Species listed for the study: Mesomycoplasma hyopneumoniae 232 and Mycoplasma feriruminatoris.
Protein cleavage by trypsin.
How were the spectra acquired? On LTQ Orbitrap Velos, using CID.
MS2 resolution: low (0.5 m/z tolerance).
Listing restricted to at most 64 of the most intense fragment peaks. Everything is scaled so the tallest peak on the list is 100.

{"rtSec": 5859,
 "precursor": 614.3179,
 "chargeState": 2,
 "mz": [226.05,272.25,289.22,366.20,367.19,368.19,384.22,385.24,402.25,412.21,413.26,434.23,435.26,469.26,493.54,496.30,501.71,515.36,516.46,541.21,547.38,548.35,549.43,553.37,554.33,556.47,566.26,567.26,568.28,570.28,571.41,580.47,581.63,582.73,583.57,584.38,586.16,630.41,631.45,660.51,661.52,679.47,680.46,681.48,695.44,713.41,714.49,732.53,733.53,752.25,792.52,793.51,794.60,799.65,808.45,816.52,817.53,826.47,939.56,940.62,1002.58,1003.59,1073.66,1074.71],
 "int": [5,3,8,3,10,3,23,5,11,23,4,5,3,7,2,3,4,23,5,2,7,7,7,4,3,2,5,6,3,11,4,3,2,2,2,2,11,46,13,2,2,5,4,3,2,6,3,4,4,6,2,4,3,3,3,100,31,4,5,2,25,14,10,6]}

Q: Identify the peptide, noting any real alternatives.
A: GPAWWDLINR [confident]

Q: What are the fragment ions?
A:
  816.52 y6
  630.41 y5
  817.53 y6+i
  1002.58 y7
  515.36 y4
  384.22 a4
  412.21 b4
  1003.59 y7+i
  631.45 y5+i
  586.16 y9(2+)
  402.25 y3
  570.28 a5
  1073.66 y8
  289.22 y2
  1074.71 y8+i
  713.41 b6
  939.56 b8
  516.46 y4+i
  826.47 b7
  413.26 b4+i
  272.25 y2-NH3
  808.45 b7-H2O
  714.49 b6+i
  695.44 b6-H2O
  940.62 b8+i

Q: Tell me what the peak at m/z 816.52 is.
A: m/z: 816.52 | Ion: y6 | Description: the last 6 residues (WDLINR), charge 1+